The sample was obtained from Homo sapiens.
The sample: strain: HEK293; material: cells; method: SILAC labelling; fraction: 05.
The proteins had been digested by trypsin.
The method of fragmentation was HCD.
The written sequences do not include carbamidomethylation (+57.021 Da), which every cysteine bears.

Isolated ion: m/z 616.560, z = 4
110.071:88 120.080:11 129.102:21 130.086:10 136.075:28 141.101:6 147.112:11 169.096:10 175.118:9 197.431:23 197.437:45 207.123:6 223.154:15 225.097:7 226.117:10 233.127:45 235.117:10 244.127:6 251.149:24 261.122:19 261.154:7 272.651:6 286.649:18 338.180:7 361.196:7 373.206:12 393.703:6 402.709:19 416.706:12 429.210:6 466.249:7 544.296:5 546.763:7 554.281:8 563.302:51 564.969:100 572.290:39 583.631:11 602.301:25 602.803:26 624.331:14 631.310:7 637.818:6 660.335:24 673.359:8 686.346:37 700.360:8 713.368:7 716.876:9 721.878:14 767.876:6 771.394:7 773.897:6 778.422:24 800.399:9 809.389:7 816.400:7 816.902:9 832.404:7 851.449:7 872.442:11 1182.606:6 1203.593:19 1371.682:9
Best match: HSLPHPYPYPAPAYTAHPPGHR (confidence 0.90)
Molecular formula: C116H159N33O28 | Theoretical neutral mass: 2462.2032 Da | Intensity explained: 54% | Protein: Lysine-specific demethylase 6B (KDM6B, O15054) | Residues: 307-328 | Order not shown by the fragments: H1-S2, P4-H5, P6-Y7, P12-Y14, P19-H21
Peak identities: 110.071: imm(H); 136.075: imm(Y); 141.101: int. PA-CO; 169.096: int. PA; 175.118: y1; 207.123: int. PH-CO; 225.097: b2; 233.127: int. PY-CO; 235.117: int. PH; 261.122: int. PY; 286.649: b5^2+; 338.180: b3; 416.706: b7^2+; 429.210: int. PYPA; 466.249: y4; 544.296: a5; 546.763: b9^2+; 554.281: b5-H2O; 563.302: y5; 572.290: b5; 602.301: y11^2+; 602.803: y11^2+ isotope; 631.310: y17^3+; 637.818: y12^2+; 686.346: y13^2+; 700.360: y6; 767.876: y14^2+; 771.394: y7; 816.400: y15^2+; 816.902: y15^2+ isotope; 832.404: b7; 872.442: y8; 1203.593: y11; 1371.682: y13